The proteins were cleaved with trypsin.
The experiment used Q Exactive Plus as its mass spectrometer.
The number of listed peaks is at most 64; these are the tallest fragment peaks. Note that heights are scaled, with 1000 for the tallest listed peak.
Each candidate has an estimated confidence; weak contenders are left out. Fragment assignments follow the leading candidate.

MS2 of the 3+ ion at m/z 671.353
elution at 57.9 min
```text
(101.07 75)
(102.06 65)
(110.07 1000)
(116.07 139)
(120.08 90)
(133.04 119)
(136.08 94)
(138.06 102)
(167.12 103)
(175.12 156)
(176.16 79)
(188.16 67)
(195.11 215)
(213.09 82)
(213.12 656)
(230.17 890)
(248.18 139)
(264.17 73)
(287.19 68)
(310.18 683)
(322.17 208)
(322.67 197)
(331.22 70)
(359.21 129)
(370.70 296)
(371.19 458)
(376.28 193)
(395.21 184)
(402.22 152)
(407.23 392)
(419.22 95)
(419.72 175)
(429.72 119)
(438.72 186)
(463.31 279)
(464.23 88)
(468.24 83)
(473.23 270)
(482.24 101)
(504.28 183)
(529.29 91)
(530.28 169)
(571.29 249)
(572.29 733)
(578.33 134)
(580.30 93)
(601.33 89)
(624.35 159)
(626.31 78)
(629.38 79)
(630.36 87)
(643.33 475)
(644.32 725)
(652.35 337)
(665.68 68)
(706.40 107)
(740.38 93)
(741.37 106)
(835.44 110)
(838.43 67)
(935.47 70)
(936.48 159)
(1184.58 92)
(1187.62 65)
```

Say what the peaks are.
{"y1": 376.28, "y2": 463.31, "y3": 578.33, "y4": 706.40, "y5": 835.44, "y6": 936.48, "b1": 331.22, "b4": 652.35, "b5++": 395.21, "b6++": 438.72, "b7++": 482.24, "b6-H2O++": 429.72, "b7-H2O++": 473.23, "b9-H2O++": 580.30, "a4": 624.35, "p-NH3+++": 665.68, "imm Q": 101.07, "imm E": 102.06, "imm H": 110.07, "imm F": 120.08, "whole tag": 230.17}

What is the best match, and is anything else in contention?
{"[+229.1629]-TSSFHSSLTEQDSK[+229.1629]": "firm, 99%"}

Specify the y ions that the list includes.
y1, y2, y3, y4, y5 and y6.

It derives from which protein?
Ig-like domain-containing protein (A0A3Q2LJM7), residues 86 to 99 (not unique: other genes encoding it, 3).